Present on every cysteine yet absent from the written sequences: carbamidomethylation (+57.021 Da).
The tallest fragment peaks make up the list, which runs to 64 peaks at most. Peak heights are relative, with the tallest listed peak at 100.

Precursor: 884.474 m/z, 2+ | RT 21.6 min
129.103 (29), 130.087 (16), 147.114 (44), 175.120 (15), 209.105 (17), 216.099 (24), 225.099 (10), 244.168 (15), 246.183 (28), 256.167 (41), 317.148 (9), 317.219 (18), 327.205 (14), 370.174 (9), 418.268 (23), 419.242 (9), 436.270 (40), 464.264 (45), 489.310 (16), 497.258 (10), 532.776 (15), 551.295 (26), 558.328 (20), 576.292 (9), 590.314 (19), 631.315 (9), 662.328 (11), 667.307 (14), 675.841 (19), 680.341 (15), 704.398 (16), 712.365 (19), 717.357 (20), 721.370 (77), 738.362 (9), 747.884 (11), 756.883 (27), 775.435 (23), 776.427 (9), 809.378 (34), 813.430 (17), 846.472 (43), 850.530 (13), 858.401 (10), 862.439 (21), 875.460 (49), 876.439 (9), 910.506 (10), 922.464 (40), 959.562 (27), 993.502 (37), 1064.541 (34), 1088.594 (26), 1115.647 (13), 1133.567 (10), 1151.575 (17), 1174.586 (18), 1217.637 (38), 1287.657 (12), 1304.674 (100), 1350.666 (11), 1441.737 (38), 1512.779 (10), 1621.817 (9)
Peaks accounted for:
* 129.103 = y1-H2O
* 130.087 = y1-NH3
* 147.114 = y1
* 209.105 = int(AH)
* 216.099 = int(SQ)
* 225.099 = int(HS)
* 246.183 = y2
* 256.167 = b3
* 317.219 = y3
* 327.205 = b4
* 418.268 = y4
* 436.270 = a5
* 464.264 = b5
* 489.310 = y5
* 497.258 = b10^2+
* 532.776 = b11^2+
* 551.295 = b6
* 576.292 = b12^2+
* 631.315 = b13-H2O^2+
* 662.328 = b7-H2O
* 675.841 = b14^2+
* 680.341 = b7
* 704.398 = y7
* 712.365 = y14-H2O^2+
* 717.357 = b15-H2O^2+
* 721.370 = y14^2+
* 747.884 = y15-H2O^2+
* 756.883 = y15^2+
* 775.435 = y8
* 809.378 = b8
* 813.430 = y16^2+
* 846.472 = y9
* 875.460 = parent-H2O^2+
* 922.464 = b9
* 959.562 = y10
* 993.502 = b10
* 1064.541 = b11
* 1088.594 = y11
* 1133.567 = b12-H2O
* 1151.575 = b12
* 1217.637 = y12
* 1287.657 = y13-NH3
* 1304.674 = y13
* 1350.666 = b14
* 1441.737 = y14
* 1512.779 = y15
* 1621.817 = b17
Putative peptide: AALAHSEEIAASQATAVK
Conf.: 99%
Elemental formula: C75H126N22O27; Theoretical neutral mass: 1766.9163 Da; Matched intensity: 85%; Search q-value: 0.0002; Protein: Plectin (PLEC, A0A9L0RSR0); Organism: Equus caballus; Observed mass: 1766.933 Da; Residues whose order the peaks leave open: none

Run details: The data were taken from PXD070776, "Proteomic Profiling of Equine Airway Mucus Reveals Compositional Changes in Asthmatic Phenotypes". The sample was prepared from Equus caballus. The study asks how the protein composition of airway mucus changes in equine asthma. Mucus was isolated from bronchoalveolar lavage fluid of healthy horses and of horses with mild to moderate or severe asthma, mostly in technical triplicate, and quantified by label-free proteomics. Sample conditions: material: airway mucus from bronchoalveolar lavage fluid; extract: Alcian Blue precipitated mucus pellet, FASP tryptic digest. Proteins were proteolysed with trypsin. Acquired on Q Exactive HF with HCD.